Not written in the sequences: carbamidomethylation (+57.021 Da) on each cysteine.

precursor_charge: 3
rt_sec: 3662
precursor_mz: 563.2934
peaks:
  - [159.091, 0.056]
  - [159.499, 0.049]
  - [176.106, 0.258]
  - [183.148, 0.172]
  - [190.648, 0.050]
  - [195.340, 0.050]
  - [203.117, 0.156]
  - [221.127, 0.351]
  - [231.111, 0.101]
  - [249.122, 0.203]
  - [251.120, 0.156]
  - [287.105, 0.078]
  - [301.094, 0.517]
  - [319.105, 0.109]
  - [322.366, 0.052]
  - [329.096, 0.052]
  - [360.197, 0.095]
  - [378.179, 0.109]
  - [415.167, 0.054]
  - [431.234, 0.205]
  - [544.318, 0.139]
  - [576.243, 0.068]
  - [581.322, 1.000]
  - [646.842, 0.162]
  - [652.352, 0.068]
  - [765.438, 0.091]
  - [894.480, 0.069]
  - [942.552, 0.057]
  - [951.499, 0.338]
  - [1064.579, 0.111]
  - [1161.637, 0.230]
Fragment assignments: 652.352 is y4+ | 765.438 is y5+ | 894.480 is y6+ | 951.499 is y7+ | 1064.579 is y8+ | 1161.637 is y9+ | 581.322 is y9++ | 646.842 is y10++ | 249.122 is b2+ | 231.111 is b2-H2O+ | 378.179 is b3-H2O+ | 221.127 is a2+ | 159.091 is immonium W
Rank 1: FTFMPIGELWYRK [firm]
Elemental formula: C83H118N18O18S
Precursor mass error: -0.5 ppm
Neutral mass: 1686.858 Da
Order not shown by the fragments: F1-T2, W10-K13

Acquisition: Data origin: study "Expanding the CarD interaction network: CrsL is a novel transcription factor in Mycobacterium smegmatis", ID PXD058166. The biological source of the sample is Mycolicibacterium smegmatis. Experimental condition: material: cells; genotype: ApeB-FLAG; treatment: anhydrotetracycline induction; dose: 10 ng/mL anhydrotetracycline; time: stationary phase (24 h); medium: Middlebrook 7H9 with 0.2% glycerol and 0.05% Tween 80; extract: anti-FLAG immunoprecipitation eluate. enzyme=trypsin. Acquisition details: instrument Orbitrap Fusion Lumos, fragmentation HCD.